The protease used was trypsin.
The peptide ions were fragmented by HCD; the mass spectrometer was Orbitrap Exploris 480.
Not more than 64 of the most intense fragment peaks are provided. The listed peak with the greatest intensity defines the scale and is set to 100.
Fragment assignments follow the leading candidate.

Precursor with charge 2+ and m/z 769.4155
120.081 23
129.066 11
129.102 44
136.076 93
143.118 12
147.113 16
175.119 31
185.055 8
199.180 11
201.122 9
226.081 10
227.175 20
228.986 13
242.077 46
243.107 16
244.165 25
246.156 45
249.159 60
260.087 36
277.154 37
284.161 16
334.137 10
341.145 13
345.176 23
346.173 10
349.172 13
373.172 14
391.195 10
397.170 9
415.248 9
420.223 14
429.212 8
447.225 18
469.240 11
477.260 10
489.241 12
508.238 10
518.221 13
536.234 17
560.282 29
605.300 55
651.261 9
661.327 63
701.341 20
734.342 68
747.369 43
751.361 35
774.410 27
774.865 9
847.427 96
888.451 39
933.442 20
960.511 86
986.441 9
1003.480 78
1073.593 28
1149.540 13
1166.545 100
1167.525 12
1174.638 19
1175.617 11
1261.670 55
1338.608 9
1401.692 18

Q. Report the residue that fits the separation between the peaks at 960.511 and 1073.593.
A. The observed gap, 113.082, agrees with the residue mass of leucine or isoleucine (L/I), 113.084.

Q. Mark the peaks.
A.
ion	m/z
imm Y	136.08
y1	175.12
LL-CO internal	199.18
LL internal	227.18
y2	246.16
a2	249.16
b2	277.15
b3-H2O	346.17
y4	420.22
b4-H2O	447.23
y6	605.30
y7	734.34
y8	847.43
y9	960.51
y10	1073.59
y11	1174.64
y12	1261.67

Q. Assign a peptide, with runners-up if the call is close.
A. IYSTLLLEGQSSAR
Confidence: confident, 99%
Other contenders: -

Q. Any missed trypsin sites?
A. No missed cleavages.